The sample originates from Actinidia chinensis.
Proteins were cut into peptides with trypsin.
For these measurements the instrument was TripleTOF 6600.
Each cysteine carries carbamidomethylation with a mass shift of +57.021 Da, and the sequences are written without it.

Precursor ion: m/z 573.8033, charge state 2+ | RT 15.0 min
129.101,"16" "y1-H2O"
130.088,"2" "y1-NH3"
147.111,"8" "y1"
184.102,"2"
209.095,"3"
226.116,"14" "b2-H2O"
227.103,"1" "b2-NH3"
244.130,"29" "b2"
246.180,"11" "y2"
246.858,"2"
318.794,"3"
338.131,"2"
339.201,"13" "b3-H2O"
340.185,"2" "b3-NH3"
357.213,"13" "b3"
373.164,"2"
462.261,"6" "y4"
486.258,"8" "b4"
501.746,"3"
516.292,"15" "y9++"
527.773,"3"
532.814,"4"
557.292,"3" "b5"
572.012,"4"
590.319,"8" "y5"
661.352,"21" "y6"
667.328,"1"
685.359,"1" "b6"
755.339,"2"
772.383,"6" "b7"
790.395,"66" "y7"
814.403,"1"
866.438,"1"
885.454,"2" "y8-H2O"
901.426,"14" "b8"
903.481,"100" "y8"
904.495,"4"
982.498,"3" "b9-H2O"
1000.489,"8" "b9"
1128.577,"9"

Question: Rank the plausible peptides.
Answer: DKLEAQSEVK [very strong]

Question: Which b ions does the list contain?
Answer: b2, b3, b4, b5, b6, b7, b8 and b9.

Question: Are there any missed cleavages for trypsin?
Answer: After K2; 1 in total.